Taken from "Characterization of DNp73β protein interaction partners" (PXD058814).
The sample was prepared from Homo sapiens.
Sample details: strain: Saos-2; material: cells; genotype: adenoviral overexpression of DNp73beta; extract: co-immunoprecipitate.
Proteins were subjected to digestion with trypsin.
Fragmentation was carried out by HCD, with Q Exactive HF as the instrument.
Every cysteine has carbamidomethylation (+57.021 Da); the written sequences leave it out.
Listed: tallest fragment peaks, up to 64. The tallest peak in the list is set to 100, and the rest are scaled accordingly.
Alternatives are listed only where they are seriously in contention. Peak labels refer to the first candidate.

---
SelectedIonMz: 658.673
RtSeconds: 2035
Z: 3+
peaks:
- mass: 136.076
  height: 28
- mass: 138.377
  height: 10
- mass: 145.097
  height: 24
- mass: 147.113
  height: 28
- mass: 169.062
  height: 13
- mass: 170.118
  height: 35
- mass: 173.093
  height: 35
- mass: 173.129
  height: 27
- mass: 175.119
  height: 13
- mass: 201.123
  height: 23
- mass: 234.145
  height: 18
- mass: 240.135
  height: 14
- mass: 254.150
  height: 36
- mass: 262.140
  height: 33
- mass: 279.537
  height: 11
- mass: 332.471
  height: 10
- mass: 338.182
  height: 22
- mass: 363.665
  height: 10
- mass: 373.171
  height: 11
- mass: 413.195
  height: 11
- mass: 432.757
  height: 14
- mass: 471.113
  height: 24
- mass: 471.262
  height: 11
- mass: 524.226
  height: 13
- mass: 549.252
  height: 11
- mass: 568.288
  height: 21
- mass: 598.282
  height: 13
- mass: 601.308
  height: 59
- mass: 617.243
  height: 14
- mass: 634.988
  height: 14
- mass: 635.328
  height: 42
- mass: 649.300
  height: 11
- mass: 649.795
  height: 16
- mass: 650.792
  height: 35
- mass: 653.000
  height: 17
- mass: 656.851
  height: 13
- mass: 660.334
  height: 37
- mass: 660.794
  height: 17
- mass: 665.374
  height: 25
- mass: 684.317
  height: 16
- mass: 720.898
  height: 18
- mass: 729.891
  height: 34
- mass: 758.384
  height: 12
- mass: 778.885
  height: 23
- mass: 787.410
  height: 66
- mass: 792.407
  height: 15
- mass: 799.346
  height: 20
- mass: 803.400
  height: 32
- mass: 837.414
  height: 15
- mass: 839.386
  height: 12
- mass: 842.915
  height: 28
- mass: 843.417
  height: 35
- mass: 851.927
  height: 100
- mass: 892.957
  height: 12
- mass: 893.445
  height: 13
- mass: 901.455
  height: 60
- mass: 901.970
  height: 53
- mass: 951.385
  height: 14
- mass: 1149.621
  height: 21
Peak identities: 175.12 is y1 +R, 601.31 is y9^2+, 851.93 is y13^2+, 568.29 is y13^3+, 901.46 is y14^2+ +V, 173.09 is b2 +TA, 660.33 is b6, 843.42 is b14^2+, 787.41 is y6-NH3, 842.92 is y13-H2O^2+, 892.96 is y14-NH3^2+, 254.15 is b3-H2O, 145.10 is a2, 653.00 is parent-NH3^3+, 136.08 is immonium Y
Best candidate: TAVMKELYSFLHHQNR
Probability: 0.90
Matched intensity: 40%; Bonds covered: 6 of 15; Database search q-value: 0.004; Protein match: Uridylate-specific endoribonuclease (ENDOU, P21128); Protein positions: 237-252; Order taken from the database: T1-A2, M4-E6, Y8-Q14